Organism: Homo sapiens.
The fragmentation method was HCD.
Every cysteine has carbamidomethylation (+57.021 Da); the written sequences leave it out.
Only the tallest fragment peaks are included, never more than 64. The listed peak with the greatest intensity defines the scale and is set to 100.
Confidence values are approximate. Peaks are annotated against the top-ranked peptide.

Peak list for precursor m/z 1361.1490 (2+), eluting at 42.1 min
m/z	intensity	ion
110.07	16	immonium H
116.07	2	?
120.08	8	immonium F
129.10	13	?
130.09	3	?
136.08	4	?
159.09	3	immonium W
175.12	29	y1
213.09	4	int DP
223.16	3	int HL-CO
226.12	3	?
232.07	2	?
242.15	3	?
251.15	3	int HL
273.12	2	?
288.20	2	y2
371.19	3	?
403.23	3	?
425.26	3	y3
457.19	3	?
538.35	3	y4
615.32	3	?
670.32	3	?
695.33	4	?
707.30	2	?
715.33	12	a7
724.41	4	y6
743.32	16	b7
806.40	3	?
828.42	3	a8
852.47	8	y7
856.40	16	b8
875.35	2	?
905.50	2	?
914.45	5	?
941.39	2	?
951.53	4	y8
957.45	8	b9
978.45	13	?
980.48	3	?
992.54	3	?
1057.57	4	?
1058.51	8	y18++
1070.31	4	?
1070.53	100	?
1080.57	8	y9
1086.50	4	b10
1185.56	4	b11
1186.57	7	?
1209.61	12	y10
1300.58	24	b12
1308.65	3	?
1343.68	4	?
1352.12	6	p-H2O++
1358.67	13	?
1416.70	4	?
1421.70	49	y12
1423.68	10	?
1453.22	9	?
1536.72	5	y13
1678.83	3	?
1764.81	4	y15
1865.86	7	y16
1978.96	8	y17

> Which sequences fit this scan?
GFSGWAHLTEVDPDEEVQGEIHLR, probability 0.99

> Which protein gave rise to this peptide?
Ras GTPase-activating protein 4 (RASA4, O43374), residues 100 to 123 (other genes whose proteins hold it: 1).

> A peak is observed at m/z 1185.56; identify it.
Peak m/z 1185.56 -> b11: the first 11 residues (GFSGWAHLTEV), charge 1+.

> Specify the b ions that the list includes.
b7, b8, b9, b10, b11 and b12.

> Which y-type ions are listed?
y1, y2, y3, y4, y6, y7, y8, y9, y10, y12, y13, y15, y16, y17 and y18.